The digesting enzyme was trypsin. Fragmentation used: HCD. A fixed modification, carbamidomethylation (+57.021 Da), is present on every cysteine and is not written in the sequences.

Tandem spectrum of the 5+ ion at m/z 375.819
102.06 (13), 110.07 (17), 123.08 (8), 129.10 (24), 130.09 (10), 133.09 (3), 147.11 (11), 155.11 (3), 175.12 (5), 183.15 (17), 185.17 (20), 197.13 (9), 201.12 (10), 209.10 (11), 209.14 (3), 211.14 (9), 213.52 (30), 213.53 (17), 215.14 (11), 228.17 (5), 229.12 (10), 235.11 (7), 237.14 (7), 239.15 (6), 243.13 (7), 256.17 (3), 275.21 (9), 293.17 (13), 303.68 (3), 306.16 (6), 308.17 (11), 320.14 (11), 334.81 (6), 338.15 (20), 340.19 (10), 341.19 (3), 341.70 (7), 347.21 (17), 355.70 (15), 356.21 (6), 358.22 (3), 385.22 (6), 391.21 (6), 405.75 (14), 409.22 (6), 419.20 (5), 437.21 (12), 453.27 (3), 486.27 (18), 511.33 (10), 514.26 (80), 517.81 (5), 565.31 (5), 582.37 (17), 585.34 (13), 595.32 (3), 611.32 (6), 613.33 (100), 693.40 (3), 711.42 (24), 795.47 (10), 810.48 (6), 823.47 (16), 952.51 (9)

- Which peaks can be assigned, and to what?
  immonium E = 102.06, immonium H = 110.07, y1-H2O+ = 129.10, y1-NH3+ = 130.09, y1+ = 147.11, internal PL-CO = 183.15, internal VP = 197.13, internal EV-CO = 201.12, internal AH = 209.10, internal HV-CO = 209.14, internal PL = 211.14, internal LE-CO = 215.14, internal VK = 228.17, internal EV = 229.12, internal HV = 237.14, b2-NH3+ = 239.15, internal LE = 243.13, b2+ = 256.17, y2+ = 275.21, internal AHV = 308.17, internal EAH-H2O = 320.14, internal EAH = 338.15, internal PLE = 340.19, y6-H2O++ = 347.21, b6++ = 355.70, y6++ = 356.21, b3+ = 385.22, y7++ = 405.75, internal VEAH = 437.21, internal PLEL = 453.27, a4+ = 486.27, y4+ = 511.33, b4+ = 514.26, y9-H2O++ = 517.81, y5+ = 582.37, a5+ = 585.34, b5-H2O+ = 595.32, b5+ = 613.33, y6-H2O+ = 693.40, y6+ = 711.42, a7+ = 795.47, y7+ = 810.48, b7+ = 823.47, b8+ = 952.51

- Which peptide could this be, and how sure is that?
  VREEVPLELVEAHVKK (prob. 0.99)

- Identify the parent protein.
  SWI/SNF complex subunit SMARCC1 (SMARCC1, Q92922, Homo sapiens), residues 725 to 740.